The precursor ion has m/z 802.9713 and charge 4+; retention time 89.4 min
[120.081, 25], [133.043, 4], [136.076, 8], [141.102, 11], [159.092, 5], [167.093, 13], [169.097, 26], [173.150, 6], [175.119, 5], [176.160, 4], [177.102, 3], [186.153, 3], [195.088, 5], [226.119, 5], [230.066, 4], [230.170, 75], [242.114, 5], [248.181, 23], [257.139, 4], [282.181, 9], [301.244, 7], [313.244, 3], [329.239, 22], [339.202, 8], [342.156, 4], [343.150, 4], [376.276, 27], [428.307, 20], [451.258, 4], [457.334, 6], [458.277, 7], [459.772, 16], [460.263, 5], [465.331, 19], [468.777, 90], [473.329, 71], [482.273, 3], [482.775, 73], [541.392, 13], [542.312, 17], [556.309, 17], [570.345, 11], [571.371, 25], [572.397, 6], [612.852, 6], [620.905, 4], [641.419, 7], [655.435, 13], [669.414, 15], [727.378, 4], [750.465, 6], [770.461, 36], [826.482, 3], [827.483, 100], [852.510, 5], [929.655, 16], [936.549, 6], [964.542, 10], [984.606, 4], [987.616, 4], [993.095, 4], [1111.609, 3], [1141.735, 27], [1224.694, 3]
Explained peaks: 376.276 [y_1 +K[TMT6plex]] | 473.329 [y_2 +P] | 572.397 [y_3 +V] | 929.655 [y_4 +K[TMT6plex]] | 465.331 [y_4++] | 1141.735 [y_6 +PD] | 571.371 [y_6++] | 620.905 [y_7++ +V] | 750.465 [y_10++ +GTT] | 852.510 [y_12++ +GF] | 993.095 [y_15++ +PAL] | 329.239 [b_1 +[TMT6plex]-V] | 428.307 [b_2 +V] | 541.392 [b_3 +L] | 655.435 [b_4 +N] | 770.461 [b_5 +D] | 827.483 [b_6 +G] | 964.542 [b_7 +H] | 482.775 [b_7++] | 1111.609 [b_8 +F] | 556.309 [b_8++] | 1224.694 [b_9 +I] | 612.852 [b_9++] | 301.244 [a_1] | 936.549 [a_7] | 141.102 [internal PA-CO] | 167.093 [internal GH-CO] | 169.097 [internal PA] | 195.088 [internal GH] | 282.181 [internal IPA] | 339.202 [internal PALG] | 342.156 [internal GHF] | 457.334 [internal K[TMT6plex]V] | 570.345 [internal PDK[TMT6plex]] | 669.414 [internal VPDK[TMT6plex]] | 120.081 [Imm-F] | 230.170 [cleaved tag]
Interpretation: [TMT6plex]-VVLNDGHFIPALGFGTTVPDK[TMT6plex]VPK[TMT6plex] (confident)
Modifications: a TMT 6/10/11-plex tag on the N-terminus, a TMT 6/10/11-plex tag on K21 and a TMT 6/10/11-plex tag on K24; Formula: C142[13C]12H245N32[15N]3O38; Precursor mass error: -2.1 ppm; Protein: 3-alpha-hydroxysteroid dehydrogenase type 1 (Akr1c14, Q91WT7); Protein positions: 8-31; Residues whose order the peaks leave open: P10-L12, G13-F14, G15-T17, P19-D20

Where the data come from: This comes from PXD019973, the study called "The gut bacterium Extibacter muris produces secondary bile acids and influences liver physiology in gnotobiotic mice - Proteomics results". The analysed material came from Mus musculus. Sample details: material: liver. Peptides were produced with trypsin as the protease. Measured on Q Exactive HF.